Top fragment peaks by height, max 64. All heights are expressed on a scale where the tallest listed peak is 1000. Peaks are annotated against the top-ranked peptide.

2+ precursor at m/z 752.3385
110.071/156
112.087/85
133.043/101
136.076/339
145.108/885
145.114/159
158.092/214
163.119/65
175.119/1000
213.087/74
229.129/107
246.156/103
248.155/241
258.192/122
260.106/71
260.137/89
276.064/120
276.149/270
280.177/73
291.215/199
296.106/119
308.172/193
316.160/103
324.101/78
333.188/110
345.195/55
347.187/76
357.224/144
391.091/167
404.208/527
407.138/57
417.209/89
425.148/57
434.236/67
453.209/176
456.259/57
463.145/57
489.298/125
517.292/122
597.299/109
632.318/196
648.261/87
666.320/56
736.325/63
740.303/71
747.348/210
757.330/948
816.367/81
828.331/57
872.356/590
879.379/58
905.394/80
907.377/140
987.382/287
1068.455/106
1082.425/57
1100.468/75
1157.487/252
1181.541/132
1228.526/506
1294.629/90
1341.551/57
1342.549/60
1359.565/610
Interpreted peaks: y1 +R = 175.119, y2 +A = 246.156, y3 +S = 333.188, y4 +T = 434.236, y5 +Y = 597.299, y6 +C(+57.02) = 757.330, y7 +D = 872.356, y8 +D = 987.382, y9 +I = 1100.468, y10 +G = 1157.487, y11 +A = 1228.526, b1 +(+144.10)-M = 276.149, b2 +A = 347.187, b3 +G = 404.208, b4 +I = 517.292, b5 +D = 632.318, b6 +D = 747.348, b7 +C(+57.02) = 907.377, y1-NH3 = 158.092, y2-NH3 = 229.129, y3-NH3 = 316.160, y4-NH3 = 417.209, y6-NH3 = 740.303, a1 = 248.155, a4 = 489.298, a7 = 879.379, internal DC(+57.02) = 276.064, internal C(+57.02)Y-CO = 296.106, internal C(+57.02)Y = 324.101, internal DDC(+57.02) = 391.091, internal C(+57.02)YT-H2O = 407.138, internal C(+57.02)YT = 425.148, immonium R-NH3 = 112.087, immonium C(cam) = 133.043, immonium Y = 136.076, tag ion = 145.108
Candidate sequences:
- (+144.10)-MAGIDDC(+57.02)YTSAR | near certain
Calculated mass: 1502.6615 Da
Intensity explained: 73%
Bonds covered: 11 of 11
Residues whose order the peaks leave open: none

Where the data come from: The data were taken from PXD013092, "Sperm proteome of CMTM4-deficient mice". Material from Mus musculus was analysed. enzyme=trypsin. What were the spectra measured on? Q Exactive.